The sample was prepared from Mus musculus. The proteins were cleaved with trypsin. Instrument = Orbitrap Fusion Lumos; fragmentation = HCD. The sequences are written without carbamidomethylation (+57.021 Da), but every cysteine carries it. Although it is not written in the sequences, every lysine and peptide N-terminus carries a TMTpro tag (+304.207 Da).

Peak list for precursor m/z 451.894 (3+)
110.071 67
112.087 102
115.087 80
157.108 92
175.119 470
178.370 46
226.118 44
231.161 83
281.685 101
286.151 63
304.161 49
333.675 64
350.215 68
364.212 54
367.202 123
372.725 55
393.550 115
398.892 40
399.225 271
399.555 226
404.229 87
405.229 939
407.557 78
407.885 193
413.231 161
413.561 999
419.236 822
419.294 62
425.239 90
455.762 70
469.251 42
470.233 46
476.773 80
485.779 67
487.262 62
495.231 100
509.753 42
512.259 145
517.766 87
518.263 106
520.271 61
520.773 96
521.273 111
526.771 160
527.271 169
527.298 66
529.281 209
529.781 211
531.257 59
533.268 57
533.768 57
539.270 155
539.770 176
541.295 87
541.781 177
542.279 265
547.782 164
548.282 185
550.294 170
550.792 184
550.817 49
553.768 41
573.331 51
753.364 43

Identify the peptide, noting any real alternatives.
{"REHS(+79.97)RER": "99%"}

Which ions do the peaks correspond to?
419.236 [parent-H3PO4+++]; 175.119 [y1]; 529.281 [y4-H3PO4]; 112.087 [immonium R-NH3]; 157.108 [y1-H2O]; 541.295 [b6-H3PO4++]; 231.161 [b1++]; 476.773 [b5-H3PO4++]; 110.071 [immonium H]; 333.675 [y5-H3PO4++]; 286.151 [y2-H2O]; 364.212 [b3++]; 573.331 [b2-NH3]; 304.161 [y2]

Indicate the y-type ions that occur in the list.
y1 and y2.

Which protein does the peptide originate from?
Apoptotic chromatin condensation inducer in the nucleus (Acin1, Q9JIX8), residues 1280 to 1286.